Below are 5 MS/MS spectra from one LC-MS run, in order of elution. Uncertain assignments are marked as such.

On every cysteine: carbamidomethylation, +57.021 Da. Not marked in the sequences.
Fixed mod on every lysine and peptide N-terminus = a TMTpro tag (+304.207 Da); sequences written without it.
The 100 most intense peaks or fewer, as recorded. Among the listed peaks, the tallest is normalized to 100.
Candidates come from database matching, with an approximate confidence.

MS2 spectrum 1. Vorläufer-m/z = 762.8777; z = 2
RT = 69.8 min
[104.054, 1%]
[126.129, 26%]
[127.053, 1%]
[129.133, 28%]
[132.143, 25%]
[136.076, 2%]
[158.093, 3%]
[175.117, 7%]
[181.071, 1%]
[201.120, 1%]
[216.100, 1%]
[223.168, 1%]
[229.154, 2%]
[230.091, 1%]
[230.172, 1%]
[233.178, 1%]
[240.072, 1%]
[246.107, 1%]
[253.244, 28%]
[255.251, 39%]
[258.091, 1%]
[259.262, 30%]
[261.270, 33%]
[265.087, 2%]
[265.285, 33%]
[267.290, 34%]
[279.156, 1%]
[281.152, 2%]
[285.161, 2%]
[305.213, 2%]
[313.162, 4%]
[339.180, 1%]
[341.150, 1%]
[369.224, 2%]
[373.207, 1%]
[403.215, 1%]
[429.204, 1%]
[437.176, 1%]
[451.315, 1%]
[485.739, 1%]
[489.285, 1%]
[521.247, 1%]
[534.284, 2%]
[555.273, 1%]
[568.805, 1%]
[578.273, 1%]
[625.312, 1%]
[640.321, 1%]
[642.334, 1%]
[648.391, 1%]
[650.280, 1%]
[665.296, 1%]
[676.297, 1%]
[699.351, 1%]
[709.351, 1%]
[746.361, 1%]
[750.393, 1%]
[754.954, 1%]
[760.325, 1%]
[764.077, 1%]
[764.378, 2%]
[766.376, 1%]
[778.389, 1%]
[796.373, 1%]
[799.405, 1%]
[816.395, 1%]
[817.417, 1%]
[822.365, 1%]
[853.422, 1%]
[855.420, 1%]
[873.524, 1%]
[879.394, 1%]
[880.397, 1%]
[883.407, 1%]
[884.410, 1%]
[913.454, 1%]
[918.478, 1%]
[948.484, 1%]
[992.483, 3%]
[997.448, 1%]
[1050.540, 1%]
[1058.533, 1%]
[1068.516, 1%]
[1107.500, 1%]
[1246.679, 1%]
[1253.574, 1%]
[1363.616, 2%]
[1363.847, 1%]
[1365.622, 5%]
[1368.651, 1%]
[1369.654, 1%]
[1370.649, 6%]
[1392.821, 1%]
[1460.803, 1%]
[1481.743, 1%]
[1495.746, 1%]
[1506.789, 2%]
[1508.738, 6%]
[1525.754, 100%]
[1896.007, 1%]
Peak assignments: y1 = 175.117; y5 = 642.334; y7 = 816.395; b4 = 709.351; b5 = 796.373; b6 = 883.407; b9 = 1253.574; y1-NH3 = 158.093; y5-NH3 = 625.312; y5-NH3^2 = 313.162; a6 = 855.420; imm. M = 104.054; tag ion = 305.213; reporter ion = 126.129; reporter ion = 129.133; reporter ion = 132.143; b6+i = 884.410
Best hit: GSMESSPCLPR (55%)
Precursor neutral mass: 1523.741 Da

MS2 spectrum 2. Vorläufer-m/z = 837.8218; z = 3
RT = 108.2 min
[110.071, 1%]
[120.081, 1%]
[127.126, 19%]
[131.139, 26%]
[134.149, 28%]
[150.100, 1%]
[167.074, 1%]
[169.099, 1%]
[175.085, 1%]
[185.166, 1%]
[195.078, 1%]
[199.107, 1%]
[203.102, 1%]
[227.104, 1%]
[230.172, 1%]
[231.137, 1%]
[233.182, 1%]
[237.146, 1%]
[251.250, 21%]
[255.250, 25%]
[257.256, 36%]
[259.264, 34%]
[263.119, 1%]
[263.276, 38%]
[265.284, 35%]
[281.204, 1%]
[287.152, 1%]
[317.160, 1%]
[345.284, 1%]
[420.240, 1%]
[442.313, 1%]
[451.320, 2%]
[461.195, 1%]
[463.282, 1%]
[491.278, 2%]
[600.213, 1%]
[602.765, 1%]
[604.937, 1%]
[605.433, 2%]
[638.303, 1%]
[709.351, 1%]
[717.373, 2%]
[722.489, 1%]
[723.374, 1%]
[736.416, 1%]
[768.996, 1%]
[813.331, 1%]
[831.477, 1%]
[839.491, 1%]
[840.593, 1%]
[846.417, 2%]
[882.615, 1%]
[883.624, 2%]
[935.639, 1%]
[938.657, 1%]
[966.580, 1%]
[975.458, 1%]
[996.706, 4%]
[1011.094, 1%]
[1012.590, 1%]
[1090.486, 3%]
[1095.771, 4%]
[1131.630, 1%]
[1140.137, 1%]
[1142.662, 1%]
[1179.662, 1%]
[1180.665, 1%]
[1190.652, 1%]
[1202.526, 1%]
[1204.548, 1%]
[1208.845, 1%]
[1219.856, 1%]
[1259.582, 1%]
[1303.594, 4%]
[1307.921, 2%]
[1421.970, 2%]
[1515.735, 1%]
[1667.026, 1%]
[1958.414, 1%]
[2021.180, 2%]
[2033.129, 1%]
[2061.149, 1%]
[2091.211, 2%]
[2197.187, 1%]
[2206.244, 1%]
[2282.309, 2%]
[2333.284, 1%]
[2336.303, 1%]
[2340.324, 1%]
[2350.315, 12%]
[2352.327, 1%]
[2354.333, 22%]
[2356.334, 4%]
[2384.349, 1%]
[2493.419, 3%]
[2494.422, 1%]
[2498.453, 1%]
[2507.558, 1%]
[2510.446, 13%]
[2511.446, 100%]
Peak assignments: y1 = 451.320; y2 = 883.624; y2^2 = 442.313; y3 = 996.706; y4 = 1095.771; y5^2 = 604.937; y6 = 1307.921; y7 = 1421.970; y8^2 = 768.996; y12 = 2021.180; y12^2 = 1011.094; b1 = 420.240; b2 = 491.278; b4 = 717.373; b5 = 846.417; b6 = 975.458; b7 = 1090.486; b9 = 1303.594; b13 = 2061.149; a2 = 463.282; a13 = 2033.129; precursor = 2511.446; reporter ion = 127.126; reporter ion = 131.139; reporter ion = 134.149
Best hit: DAPEEEDNVLVLKK (90%)
Mass error: +0.9 ppm
Matched intensity: 43%
Precursor neutral mass: 2510.444 Da
Stretches of unproven order: P3-E4

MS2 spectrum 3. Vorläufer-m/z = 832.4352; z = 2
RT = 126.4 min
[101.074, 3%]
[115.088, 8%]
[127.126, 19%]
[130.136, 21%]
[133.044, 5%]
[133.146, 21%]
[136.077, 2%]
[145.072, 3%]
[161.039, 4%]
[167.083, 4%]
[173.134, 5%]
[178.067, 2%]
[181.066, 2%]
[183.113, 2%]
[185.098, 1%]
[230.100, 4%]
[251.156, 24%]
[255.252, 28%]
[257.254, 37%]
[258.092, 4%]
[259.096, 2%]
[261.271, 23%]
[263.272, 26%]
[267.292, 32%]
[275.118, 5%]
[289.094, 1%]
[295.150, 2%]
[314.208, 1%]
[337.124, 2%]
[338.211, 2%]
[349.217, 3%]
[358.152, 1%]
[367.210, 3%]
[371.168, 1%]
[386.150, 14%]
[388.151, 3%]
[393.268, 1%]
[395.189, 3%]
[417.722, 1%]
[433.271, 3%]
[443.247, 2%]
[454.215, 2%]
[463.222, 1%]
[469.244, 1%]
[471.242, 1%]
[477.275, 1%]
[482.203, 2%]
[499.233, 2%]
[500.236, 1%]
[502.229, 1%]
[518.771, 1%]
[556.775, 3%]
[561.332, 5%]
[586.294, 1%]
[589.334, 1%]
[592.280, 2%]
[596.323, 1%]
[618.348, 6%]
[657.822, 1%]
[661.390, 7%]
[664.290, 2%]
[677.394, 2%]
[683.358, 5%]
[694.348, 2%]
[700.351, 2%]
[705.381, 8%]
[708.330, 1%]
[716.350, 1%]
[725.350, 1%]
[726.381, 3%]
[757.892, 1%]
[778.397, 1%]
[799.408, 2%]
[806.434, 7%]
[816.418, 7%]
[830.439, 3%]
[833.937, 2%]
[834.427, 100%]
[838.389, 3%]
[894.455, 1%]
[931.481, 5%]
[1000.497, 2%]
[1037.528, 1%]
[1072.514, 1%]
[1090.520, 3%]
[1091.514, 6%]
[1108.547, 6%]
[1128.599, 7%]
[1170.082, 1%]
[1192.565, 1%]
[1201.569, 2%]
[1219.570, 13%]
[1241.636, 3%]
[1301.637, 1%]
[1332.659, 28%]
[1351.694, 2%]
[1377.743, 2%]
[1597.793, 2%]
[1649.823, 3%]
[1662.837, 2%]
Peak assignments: y7 = 830.439; b1 = 433.271; b2 = 561.332; b3 = 618.348; b4 = 705.381; b5 = 834.427; b6 = 931.481; b7 = 1091.514; b8 = 1219.570; b9 = 1332.659; y3-H2O = 314.208; b5-H2O = 816.418; b8-H2O = 1201.569; a4 = 677.394; a5 = 806.434; int PCQ = 386.150; int PCQI = 499.233; imm. C(cam) = 133.044; reporter ion = 127.126; reporter ion = 130.136; reporter ion = 133.146; int PCQI+i = 500.236
Best hit: QQGSEPCQILSL (99%)
Mass error: -0.8 ppm
Matched intensity: 45%
Taxon: Cricetulus griseus
Precursor neutral mass: 1662.856 Da
Stretches of unproven order: L10-L12

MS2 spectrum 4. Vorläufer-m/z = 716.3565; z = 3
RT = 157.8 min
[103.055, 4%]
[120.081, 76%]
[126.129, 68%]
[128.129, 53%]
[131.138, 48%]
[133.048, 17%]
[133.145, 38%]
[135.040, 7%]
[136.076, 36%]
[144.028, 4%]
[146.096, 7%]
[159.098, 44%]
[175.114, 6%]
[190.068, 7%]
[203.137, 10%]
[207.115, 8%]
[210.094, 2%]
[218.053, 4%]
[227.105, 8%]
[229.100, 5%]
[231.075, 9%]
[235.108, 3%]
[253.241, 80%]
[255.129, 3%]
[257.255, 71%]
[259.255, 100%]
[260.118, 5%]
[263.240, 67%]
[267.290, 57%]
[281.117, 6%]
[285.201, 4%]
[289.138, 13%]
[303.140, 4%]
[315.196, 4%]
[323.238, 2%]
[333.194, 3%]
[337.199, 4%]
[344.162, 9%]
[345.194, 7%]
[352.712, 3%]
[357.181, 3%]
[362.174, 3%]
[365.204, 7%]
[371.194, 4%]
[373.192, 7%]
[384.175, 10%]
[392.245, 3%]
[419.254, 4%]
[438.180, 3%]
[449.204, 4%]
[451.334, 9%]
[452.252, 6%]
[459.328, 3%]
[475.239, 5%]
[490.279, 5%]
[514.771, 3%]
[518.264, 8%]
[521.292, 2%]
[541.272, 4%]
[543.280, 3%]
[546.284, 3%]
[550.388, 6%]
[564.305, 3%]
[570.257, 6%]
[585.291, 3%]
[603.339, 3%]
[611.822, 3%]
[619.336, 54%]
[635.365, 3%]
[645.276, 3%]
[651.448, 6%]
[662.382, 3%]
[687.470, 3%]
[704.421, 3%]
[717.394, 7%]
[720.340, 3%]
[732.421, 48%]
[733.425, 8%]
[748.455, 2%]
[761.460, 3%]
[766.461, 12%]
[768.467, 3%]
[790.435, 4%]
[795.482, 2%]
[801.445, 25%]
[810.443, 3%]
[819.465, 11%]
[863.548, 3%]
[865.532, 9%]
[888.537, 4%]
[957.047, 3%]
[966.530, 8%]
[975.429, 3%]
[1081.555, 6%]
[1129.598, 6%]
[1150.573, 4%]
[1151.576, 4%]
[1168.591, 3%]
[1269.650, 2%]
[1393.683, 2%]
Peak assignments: y2 = 203.137; y5 = 564.305; b1 = 419.254; b3 = 619.336; b4 = 732.421; b5 = 819.465; b6 = 966.530; b7 = 1081.555; b8 = 1168.591; y5-H2O = 546.284; b5-H2O = 801.445; b8-H2O = 1150.573; b8-NH3 = 1151.576; int PYT-H2O = 344.162; int PYT = 362.174; int FDSV = 449.204; imm. F = 120.081; imm. Y = 136.076; reporter ion = 126.129; reporter ion = 128.129; reporter ion = 131.138; reporter ion = 133.145; b4+i = 733.425
Best hit: NAEISFDSVCGVPYTAL (99%)
Mass error: -4.7 ppm
Matched intensity: 41%
Taxon: Cricetulus griseus
Precursor neutral mass: 2146.048 Da
Stretches of unproven order: A2-E3, V9-V12, P13-T15, A16-L17

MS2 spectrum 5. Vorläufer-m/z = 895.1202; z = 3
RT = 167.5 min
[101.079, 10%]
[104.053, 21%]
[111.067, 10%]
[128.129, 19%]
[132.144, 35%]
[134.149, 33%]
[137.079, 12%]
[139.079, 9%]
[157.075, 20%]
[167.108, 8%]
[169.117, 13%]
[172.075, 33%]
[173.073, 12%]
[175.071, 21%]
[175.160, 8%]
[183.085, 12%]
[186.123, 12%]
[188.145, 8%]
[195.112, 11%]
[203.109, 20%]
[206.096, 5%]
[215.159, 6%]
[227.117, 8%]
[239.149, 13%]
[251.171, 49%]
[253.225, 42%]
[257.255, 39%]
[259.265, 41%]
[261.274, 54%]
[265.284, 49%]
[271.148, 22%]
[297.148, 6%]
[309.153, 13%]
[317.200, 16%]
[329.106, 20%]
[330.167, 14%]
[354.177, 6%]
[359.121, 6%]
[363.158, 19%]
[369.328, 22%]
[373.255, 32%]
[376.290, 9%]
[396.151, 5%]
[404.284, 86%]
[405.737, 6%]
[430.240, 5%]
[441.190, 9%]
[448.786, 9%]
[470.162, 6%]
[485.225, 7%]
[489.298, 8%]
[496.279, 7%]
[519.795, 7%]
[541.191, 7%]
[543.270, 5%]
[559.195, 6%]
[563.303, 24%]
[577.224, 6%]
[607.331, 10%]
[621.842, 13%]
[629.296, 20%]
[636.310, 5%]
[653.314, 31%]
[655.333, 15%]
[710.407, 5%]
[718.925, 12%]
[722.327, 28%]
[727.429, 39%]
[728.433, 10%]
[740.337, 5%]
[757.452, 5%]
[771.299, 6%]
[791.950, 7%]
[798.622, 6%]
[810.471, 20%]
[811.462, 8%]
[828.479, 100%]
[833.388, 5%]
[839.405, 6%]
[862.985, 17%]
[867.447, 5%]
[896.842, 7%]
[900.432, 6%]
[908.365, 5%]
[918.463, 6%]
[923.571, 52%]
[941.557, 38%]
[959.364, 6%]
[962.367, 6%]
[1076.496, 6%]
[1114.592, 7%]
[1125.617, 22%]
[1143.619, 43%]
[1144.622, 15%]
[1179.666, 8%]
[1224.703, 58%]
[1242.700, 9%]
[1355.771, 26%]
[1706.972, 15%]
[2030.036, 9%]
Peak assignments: y9 = 959.364; b1 = 404.284; b4 = 727.429; b5 = 828.479; b6 = 941.557; b8 = 1143.619; b9 = 1242.700; b10 = 1355.771; b5-H2O = 810.471; b8-H2O = 1125.617; b14-H2O = 1706.972; a1 = 376.290; int TID = 330.167; int PPETID = 653.314; imm. M = 104.053; reporter ion = 128.129; reporter ion = 132.144; reporter ion = 134.149; b4+i = 728.433; b8+i = 1144.622
Best hit: VPPETIDSVIVGNVMQSSSDAAY (90%)
Mass error: +0.2 ppm
Matched intensity: 34%
Precursor neutral mass: 2682.339 Da
Stretches of unproven order: P2-E4, D7-S8, V11-V14, M15-Y23

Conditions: The sample was obtained from Cricetulus griseus. Conditions of this sample: run type: fraction series; strain: CHO-K1 GS; material: cells; extract: tryptic peptides, high pH reversed-phase fraction; fraction: fraction 2. Digest: trypsin. The peptides were measured on timsTOF Pro.